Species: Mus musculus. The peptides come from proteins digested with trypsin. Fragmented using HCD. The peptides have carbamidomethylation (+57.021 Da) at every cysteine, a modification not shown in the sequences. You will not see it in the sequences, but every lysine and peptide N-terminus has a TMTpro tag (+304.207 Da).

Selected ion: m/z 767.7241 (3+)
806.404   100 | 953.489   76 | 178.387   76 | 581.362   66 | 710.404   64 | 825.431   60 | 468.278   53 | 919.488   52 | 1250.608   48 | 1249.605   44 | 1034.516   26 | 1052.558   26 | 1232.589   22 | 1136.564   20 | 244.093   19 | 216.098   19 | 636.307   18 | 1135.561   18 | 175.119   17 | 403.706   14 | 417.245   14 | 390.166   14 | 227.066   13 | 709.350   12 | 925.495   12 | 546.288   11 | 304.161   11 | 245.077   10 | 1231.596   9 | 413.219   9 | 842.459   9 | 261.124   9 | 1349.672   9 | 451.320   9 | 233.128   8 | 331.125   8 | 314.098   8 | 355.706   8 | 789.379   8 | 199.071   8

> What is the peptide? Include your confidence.
1) YLEDQVNTDLPYEIER, probability 0.99

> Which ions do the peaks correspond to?
| m/z | ion |
|---|---|
| 806.404 | y6 |
| 953.489 | b5 |
| 581.362 | b2 |
| 710.404 | b3 |
| 825.431 | b4 |
| 468.278 | b1 |
| 919.488 | y7 |
| 1250.608 | y10 M+1 |
| 1249.605 | y10 |
| 1034.516 | y8 |
| 1052.558 | b6 |
| 1232.589 | y10-NH3 |
| 1136.564 | y9 M+1 |
| 244.093 | int DQ |
| 216.098 | int NT |
| 1135.561 | y9 |
| 175.119 | y1 |
| 403.706 | y6++ |
| 417.245 | y3 |
| 390.166 | int PYE |
| 227.066 | int ED-H2O |
| 709.350 | y5 |
| 925.495 | a5 |
| 546.288 | y4 |
| 304.161 | y2 |
| 245.077 | int ED |
| 1231.596 | y10-H2O |
| 261.124 | int PY |
| 233.128 | int PY-CO |
| 331.125 | int NTD |
| 789.379 | y6-NH3 |

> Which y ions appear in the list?
y1, y2, y3, y4, y5, y6, y7, y8, y9 and y10.